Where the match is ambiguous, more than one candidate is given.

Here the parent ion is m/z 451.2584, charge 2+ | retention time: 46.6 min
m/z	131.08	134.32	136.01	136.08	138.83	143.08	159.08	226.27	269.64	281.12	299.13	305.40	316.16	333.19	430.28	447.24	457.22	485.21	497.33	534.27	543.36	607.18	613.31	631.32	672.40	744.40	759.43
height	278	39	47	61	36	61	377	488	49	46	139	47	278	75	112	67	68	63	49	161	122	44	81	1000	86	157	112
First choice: AASELAALR
Chance of being right: 90%
PTMs: none
Calculated monoisotopic mass: 900.5029 Da
Error: -0.7 ppm
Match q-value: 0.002
Protein match: Uncharacterized protein (CHLRE_06g255100v5, A0A2K3DMB8)
Protein's organism: Chlamydomonas reinhardtii
Precursor neutral mass: 900.502 Da
Fragment annotation:
430.28	y4
543.36	y5
672.40	y6
759.43	y7
143.08	b2

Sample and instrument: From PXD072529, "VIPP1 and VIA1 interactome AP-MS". Organisms in this study: Synechocystis sp. PCC 6803 and Chlamydomonas reinhardtii. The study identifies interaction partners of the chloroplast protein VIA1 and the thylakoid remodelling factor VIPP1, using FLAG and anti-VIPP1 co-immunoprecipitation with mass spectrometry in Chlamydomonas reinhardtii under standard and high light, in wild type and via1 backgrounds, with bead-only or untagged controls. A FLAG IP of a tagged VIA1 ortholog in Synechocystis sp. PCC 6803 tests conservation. Sample conditions: extract: co-immunoprecipitation eluate, in-gel trypsin digest. The digestion used trypsin. Ions fragmented via HCD.